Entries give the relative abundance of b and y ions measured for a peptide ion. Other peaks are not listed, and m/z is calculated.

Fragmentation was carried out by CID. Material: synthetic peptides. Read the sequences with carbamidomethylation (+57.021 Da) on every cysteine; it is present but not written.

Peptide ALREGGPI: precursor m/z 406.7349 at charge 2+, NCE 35
mass_to_charge=185.13 rel_int=127 ion=b2, mass_to_charge=229.15 rel_int=473 ion=y2, mass_to_charge=286.18 rel_int=91 ion=y3
mass_to_charge=341.23 rel_int=1000 ion=b3, mass_to_charge=343.20 rel_int=36 ion=y4, mass_to_charge=371.22 rel_int=146 ion=y7++
mass_to_charge=470.27 rel_int=91 ion=b4, mass_to_charge=472.24 rel_int=73 ion=y5, mass_to_charge=527.29 rel_int=127 ion=b5
mass_to_charge=584.32 rel_int=764 ion=b6, mass_to_charge=628.34 rel_int=563 ion=y6, mass_to_charge=681.37 rel_int=91 ion=b7
mass_to_charge=741.43 rel_int=36 ion=y7

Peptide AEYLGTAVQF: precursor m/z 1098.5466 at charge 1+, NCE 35
mass_to_charge=364.15 rel_int=15 ion=b3, mass_to_charge=477.23 rel_int=15 ion=b4, mass_to_charge=534.26 rel_int=30 ion=b5
mass_to_charge=565.30 rel_int=30 ion=y5, mass_to_charge=622.32 rel_int=119 ion=y6, mass_to_charge=635.30 rel_int=60 ion=b6
mass_to_charge=706.34 rel_int=418 ion=b7, mass_to_charge=735.40 rel_int=134 ion=y7, mass_to_charge=805.41 rel_int=1000 ion=b8
mass_to_charge=898.47 rel_int=224 ion=y8, mass_to_charge=933.47 rel_int=702 ion=b9

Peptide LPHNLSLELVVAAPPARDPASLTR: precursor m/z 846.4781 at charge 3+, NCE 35
mass_to_charge=590.83 rel_int=20 ion=y11++, mass_to_charge=644.37 rel_int=80 ion=y6, mass_to_charge=662.36 rel_int=10 ion=b6
mass_to_charge=711.40 rel_int=10 ion=y14++, mass_to_charge=760.93 rel_int=20 ion=y15++, mass_to_charge=776.45 rel_int=1000 ion=b15++
mass_to_charge=817.47 rel_int=20 ion=y16++, mass_to_charge=881.99 rel_int=30 ion=y17++, mass_to_charge=938.54 rel_int=30 ion=y18++
mass_to_charge=947.53 rel_int=40 ion=b18++, mass_to_charge=982.05 rel_int=90 ion=y19++, mass_to_charge=1038.59 rel_int=90 ion=y20++
mass_to_charge=1095.62 rel_int=130 ion=y21++, mass_to_charge=1164.15 rel_int=20 ion=y22++

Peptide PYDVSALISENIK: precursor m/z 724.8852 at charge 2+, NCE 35
mass_to_charge=260.20 rel_int=50 ion=y2, mass_to_charge=261.12 rel_int=140 ion=b2, mass_to_charge=352.20 rel_int=30 ion=y6++
mass_to_charge=374.24 rel_int=140 ion=y3, mass_to_charge=376.15 rel_int=640 ion=b3, mass_to_charge=444.26 rel_int=40 ion=y8++
mass_to_charge=475.22 rel_int=400 ion=b4, mass_to_charge=487.78 rel_int=40 ion=y9++, mass_to_charge=503.28 rel_int=270 ion=y4
mass_to_charge=537.31 rel_int=10 ion=y10++, mass_to_charge=562.25 rel_int=240 ion=b5, mass_to_charge=590.31 rel_int=1000 ion=y5
mass_to_charge=594.83 rel_int=90 ion=y11++, mass_to_charge=633.29 rel_int=410 ion=b6, mass_to_charge=676.36 rel_int=50 ion=y12++
mass_to_charge=703.40 rel_int=820 ion=y6, mass_to_charge=746.37 rel_int=350 ion=b7, mass_to_charge=816.48 rel_int=670 ion=y7
mass_to_charge=859.46 rel_int=410 ion=b8, mass_to_charge=887.52 rel_int=480 ion=y8, mass_to_charge=946.49 rel_int=270 ion=b9
mass_to_charge=974.55 rel_int=960 ion=y9, mass_to_charge=1073.62 rel_int=190 ion=y10, mass_to_charge=1075.53 rel_int=140 ion=b10
mass_to_charge=1188.65 rel_int=440 ion=y11, mass_to_charge=1189.57 rel_int=460 ion=b11, mass_to_charge=1302.66 rel_int=200 ion=b12
mass_to_charge=1351.71 rel_int=90 ion=y12